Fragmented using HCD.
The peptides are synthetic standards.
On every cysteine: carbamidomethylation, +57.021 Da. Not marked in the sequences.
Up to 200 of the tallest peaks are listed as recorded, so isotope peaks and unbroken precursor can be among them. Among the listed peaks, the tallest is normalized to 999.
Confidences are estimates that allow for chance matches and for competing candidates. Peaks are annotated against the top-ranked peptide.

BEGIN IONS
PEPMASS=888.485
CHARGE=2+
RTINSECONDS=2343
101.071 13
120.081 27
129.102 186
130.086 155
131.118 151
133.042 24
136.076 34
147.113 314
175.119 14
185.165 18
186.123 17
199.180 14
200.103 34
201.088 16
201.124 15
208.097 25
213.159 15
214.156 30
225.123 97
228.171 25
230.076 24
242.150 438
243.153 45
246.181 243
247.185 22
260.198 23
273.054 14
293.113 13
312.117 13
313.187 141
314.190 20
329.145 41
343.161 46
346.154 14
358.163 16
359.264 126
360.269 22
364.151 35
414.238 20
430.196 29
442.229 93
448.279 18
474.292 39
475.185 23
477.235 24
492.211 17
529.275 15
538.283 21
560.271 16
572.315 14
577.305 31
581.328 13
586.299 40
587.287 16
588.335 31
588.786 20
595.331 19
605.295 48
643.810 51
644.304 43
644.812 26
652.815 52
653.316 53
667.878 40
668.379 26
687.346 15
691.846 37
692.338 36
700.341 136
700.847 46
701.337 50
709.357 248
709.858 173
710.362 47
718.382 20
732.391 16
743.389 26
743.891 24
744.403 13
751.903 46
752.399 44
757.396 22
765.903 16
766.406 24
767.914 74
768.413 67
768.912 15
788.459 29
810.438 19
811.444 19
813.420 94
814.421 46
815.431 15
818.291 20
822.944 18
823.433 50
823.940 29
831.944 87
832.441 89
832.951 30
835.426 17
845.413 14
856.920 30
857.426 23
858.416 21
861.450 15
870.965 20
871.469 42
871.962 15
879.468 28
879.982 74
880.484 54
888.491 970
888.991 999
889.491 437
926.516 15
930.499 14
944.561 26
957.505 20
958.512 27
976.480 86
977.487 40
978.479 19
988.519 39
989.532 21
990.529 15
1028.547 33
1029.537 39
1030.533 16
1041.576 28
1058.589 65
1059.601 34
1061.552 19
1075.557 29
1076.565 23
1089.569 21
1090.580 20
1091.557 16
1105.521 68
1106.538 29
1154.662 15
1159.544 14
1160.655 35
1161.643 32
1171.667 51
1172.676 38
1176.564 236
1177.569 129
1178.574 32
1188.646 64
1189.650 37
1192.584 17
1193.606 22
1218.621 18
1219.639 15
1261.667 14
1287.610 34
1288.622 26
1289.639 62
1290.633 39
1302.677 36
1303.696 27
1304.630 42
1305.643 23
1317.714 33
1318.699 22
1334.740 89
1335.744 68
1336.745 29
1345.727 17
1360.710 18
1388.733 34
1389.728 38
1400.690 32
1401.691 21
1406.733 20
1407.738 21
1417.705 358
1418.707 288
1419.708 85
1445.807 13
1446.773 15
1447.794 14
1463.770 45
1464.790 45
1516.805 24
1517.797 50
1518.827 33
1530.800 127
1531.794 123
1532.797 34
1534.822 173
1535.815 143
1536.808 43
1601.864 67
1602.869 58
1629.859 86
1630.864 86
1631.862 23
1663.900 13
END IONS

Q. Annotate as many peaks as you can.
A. y1 +K at 147.113, y2 +V at 246.181, y3 +L at 359.264, y4 +D at 474.292, y5 +N at 588.335, y7 +SL at 788.459, y8 +R at 944.561, y9 +N at 1058.589, y10 +I at 1171.667, y11 +Y at 1334.740, y11 2+ at 667.878, y12 +E at 1463.770, y12 2+ at 732.391, y13 +A at 1534.822, y13 2+ at 767.914, y14 2+ +Q at 831.944, b2 +IQ at 242.150, b3 +A at 313.187, b4 +E at 442.229, b5 +Y at 605.295, b6 +I at 718.382, b8 +NR at 988.519, b9 +S at 1075.557, b9 2+ at 538.283, b10 +L at 1188.646, b11 +N at 1302.677, b12 +D at 1417.705, b12 2+ at 709.357, b13 +L at 1530.800, b13 2+ at 765.903, b14 +V at 1629.859, y1-H2O at 129.102, y1-NH3 at 130.086, y2-H2O at 228.171, y9-NH3 at 1041.576, y10-NH3 at 1154.662, y11-NH3 at 1317.714, y12-NH3 at 1446.773, y13-H2O at 1516.805, y13-NH3 at 1517.797, y14-H2O 2+ at 822.944, y14-NH3 2+ at 823.433, b2-NH3 at 225.123, b5-H2O at 587.287, b9-H2O 2+ at 529.275, b12-NH3 at 1400.690, b13-NH3 2+ at 757.396, a2 at 214.156, a14 at 1601.864, p-NH3 2+ at 879.982, p 2+ at 888.491, internal LV-CO at 185.165, internal QA at 200.103, internal AE at 201.088, internal SL at 201.124, internal LV at 213.159, internal ND at 230.076, internal EY at 293.113, internal QAE at 329.145, internal LND at 343.161, internal AEY at 364.151, internal SLND at 430.196, internal AEYI at 477.235, internal QAEY at 492.211, immonium Q at 101.071, immonium Y at 136.076, b2 13C at 243.153, y2 13C at 247.185, b3 13C at 314.190, y3 13C at 360.269, y11 2+ 13C at 668.379, b12 2+ 13C at 709.858, b12 2+ 13C2 at 710.362, b13 2+ 13C at 766.406, y13 2+ 13C at 768.413, y13 2+ 13C2 at 768.912, y14-NH3 2+ 13C at 823.940, y14 2+ 13C at 832.441, p-NH3 2+ 13C at 880.484, p 2+ 13C at 888.991, p 2+ 13C2 at 889.491, y9 13C at 1059.601, b9 13C at 1076.565, y10 13C at 1172.676, b10 13C at 1189.650, y11 13C at 1335.744, y11 13C2 at 1336.745, b12-NH3 13C at 1401.691, b12 13C at 1418.707, b12 13C2 at 1419.708, b13 13C at 1531.794, b13 13C2 at 1532.797, y13 13C at 1535.815, y13 13C2 at 1536.808, a14 13C at 1602.869, b14 13C at 1630.864, b14 13C2 at 1631.862

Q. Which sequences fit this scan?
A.
- IQAEYINRSLNDLVK [99%]

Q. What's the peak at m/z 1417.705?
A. What appears at m/z 1417.705 is b12, namely the first 12 residues (IQAEYINRSLND), charge 1+.

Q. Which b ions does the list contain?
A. b2, b3, b4, b5, b6, b8, b9, b10, b11, b12, b13 and b14.

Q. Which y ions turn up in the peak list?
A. y1, y2, y3, y4, y5, y7, y8, y9, y10, y11, y12, y13 and y14.